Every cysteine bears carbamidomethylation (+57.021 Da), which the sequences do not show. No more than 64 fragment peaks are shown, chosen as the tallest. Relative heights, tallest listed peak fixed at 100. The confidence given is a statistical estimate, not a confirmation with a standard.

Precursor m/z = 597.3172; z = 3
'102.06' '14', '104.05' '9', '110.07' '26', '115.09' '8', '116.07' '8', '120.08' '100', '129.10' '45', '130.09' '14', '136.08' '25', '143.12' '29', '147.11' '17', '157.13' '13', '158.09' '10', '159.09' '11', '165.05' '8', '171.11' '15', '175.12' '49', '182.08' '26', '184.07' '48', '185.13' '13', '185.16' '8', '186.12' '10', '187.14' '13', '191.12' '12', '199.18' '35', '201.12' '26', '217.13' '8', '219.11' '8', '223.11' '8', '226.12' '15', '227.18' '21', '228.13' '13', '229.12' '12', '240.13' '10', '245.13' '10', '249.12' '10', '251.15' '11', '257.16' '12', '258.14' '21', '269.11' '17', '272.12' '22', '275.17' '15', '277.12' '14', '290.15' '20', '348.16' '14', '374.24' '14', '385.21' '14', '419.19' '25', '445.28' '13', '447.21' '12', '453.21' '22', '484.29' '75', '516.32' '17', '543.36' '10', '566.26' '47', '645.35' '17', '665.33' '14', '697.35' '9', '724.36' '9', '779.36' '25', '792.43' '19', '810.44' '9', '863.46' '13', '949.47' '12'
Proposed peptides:
- LLLDSEGLGLNVFEDR (confidence 99%)
Explained intensity: 31%
Cleavages seen: 8 of 15
Neutral mass: 1788.930 Da
Residues the ladder does not order: L3-L8, G9-L10
Identified fragments: 120.08 is imm. F, 175.12 is y1, 566.26 is y4, 199.18 is a2, 779.36 is y6, 419.19 is y3, 227.18 is b2, 290.15 is y2, 102.06 is imm. E, 665.33 is y5, 228.13 is int GLG, 949.47 is y8, 158.09 is y1-17

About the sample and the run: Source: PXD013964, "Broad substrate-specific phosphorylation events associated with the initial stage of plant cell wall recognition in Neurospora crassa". This one is from Neurospora crassa. Conditions of this sample: strain: FGSC 2489; genotype: wild type; medium: Vogel's salts, pre-grown on 2% sucrose; treatment: glucomannodextrins; dose: 2 mM; time: 2 minute. Protease: trypsin. MS used: Q Exactive.